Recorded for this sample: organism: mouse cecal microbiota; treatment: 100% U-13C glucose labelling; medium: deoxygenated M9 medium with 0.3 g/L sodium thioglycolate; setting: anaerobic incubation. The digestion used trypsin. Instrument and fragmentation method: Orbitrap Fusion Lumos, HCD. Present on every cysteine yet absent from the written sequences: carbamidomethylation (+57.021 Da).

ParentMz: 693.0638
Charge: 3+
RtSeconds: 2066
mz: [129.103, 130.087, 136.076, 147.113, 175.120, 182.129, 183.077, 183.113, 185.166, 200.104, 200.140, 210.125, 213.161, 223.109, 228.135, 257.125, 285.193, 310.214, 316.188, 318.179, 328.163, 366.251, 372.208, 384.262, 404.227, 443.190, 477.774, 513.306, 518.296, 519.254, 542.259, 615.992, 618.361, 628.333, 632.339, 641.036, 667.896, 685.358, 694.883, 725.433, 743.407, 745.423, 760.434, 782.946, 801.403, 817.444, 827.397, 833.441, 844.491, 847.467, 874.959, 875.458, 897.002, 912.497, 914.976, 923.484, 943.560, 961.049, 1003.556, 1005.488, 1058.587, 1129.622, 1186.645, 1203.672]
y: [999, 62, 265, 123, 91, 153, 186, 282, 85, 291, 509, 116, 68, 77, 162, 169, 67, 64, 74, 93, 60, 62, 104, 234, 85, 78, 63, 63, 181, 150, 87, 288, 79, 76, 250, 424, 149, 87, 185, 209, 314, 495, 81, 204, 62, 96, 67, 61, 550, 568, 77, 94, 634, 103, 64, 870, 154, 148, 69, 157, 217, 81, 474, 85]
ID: GVKVEDLGRPIAVPTGNQVK (confidence 0.90)
Chemical formula: C91H157N27O28; Precursor mass error: +0.2 ppm; Cleavages seen: 9 of 19; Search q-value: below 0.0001; Stretches of unproven order: G1-V2, L7-R9, P10-A12, P14-V19
Annotated peaks: 147.113 is y1 | 743.407 is y7 | 372.208 is y7(2+) | 725.433 is y14(2+) | 782.946 is y15(2+) | 847.467 is y16(2+) | 897.002 is y17(2+) | 961.049 is y18(2+) | 641.036 is y18(3+) | 285.193 is b3 | 384.262 is b4 | 513.306 is b5 | 628.333 is b6 | 477.774 is b9(2+) | 618.361 is b12(2+) | 667.896 is b13(2+) | 130.087 is y1-NH3 | 366.251 is b4-H2O | 129.103 is a2
Another precursor seems to contribute: AQGADVVIIDTAGR/2 at m/z 693.37, with 175.120 is y1 | 200.104 is b2 | 257.125 is b3 | 328.163 is b4 | 404.227 is y4 | 443.190 is b5 | 519.254 is y5 | 542.259 is b6 | 632.339 is y6 | 745.423 is y7 | 844.491 is y8 | 943.560 is y9 | 1058.587 is y10 | 1129.622 is y11 | 1186.645 is y12